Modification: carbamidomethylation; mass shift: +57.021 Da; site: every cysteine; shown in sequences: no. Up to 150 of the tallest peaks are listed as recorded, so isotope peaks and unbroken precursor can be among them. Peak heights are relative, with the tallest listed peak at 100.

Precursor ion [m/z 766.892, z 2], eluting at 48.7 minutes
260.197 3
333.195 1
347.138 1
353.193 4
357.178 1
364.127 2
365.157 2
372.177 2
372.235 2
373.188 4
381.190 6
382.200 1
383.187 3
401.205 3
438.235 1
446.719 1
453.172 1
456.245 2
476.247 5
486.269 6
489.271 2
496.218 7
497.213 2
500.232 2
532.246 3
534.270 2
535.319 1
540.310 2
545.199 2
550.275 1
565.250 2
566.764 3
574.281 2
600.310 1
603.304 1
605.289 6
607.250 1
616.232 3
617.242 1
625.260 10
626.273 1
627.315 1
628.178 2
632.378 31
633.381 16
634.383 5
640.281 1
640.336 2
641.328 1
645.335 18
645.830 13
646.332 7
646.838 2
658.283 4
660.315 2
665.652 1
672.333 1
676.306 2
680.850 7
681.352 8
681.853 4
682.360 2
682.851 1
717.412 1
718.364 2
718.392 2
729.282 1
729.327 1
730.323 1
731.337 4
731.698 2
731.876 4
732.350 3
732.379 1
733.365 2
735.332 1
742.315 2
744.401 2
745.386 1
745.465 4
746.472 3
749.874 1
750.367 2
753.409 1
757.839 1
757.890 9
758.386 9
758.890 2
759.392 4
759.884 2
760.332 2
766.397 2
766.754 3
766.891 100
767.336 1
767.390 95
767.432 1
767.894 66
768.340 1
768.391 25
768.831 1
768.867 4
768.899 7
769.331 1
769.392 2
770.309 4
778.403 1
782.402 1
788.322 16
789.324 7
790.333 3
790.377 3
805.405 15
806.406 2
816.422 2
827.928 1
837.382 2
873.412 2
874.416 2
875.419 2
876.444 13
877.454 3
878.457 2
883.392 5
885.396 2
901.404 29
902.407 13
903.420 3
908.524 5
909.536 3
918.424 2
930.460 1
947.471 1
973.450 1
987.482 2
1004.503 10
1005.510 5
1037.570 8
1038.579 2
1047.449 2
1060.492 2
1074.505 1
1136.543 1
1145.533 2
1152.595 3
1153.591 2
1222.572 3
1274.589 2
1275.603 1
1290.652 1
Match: ATAHDEYIPFQIK (prob. 0.99)
Intensity explained: 69%; Cleavages seen: 10 of 12; Observed mass: 1531.769 Da; Order taken from the database: A1-T2, I12-K13
Explained peaks:
m/z 260.197: y2
m/z 535.319: y4
m/z 632.378: y5
m/z 745.465: y6
m/z 908.524: y7
m/z 1037.570: y8
m/z 1152.595: y9
m/z 645.335: y10^2
m/z 680.850: y11^2
m/z 381.190: b4
m/z 496.218: b5
m/z 625.260: b6
m/z 788.322: b7
m/z 901.404: b8
m/z 1145.533: b10
m/z 672.333: y11-17^2
m/z 607.250: b6-18
m/z 770.309: b7-18
m/z 883.392: b8-18
m/z 353.193: a4
m/z 760.332: a7
m/z 873.412: a8
m/z 757.890: precursor-18^2
m/z 758.386: precursor-17^2
m/z 766.891: precursor^2
m/z 373.188: internal PFQ
m/z 453.172: internal AHDE
m/z 486.269: internal IPFQ
m/z 545.199: internal HDEY
m/z 633.381: y5 iso1
m/z 634.383: y5 iso2
m/z 681.352: y11^2 iso1
m/z 681.853: y11^2 iso2
m/z 682.360: y11^2 iso3
m/z 746.472: y6 iso1
m/z 758.890: precursor-17^2 iso1
m/z 767.390: precursor^2 iso1
m/z 767.894: precursor^2 iso2
m/z 768.391: precursor^2 iso3
m/z 789.324: b7 iso1
m/z 790.333: b7 iso2
m/z 874.416: a8 iso1
m/z 875.419: a8 iso2
m/z 902.407: b8 iso1
m/z 909.536: y7 iso1
m/z 1038.579: y8 iso1
m/z 1153.591: y9 iso1

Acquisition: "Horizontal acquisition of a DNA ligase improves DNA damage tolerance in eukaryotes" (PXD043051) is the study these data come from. The biological source of the sample is Adineta vaga. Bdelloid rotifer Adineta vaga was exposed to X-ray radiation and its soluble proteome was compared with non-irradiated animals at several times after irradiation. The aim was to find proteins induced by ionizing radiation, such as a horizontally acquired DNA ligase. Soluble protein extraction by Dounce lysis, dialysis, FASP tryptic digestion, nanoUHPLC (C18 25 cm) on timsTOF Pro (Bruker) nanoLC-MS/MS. The sample: material: whole animal soluble protein extract. Proteins were subjected to digestion with trypsin. The measurements were made on timsTOF Pro.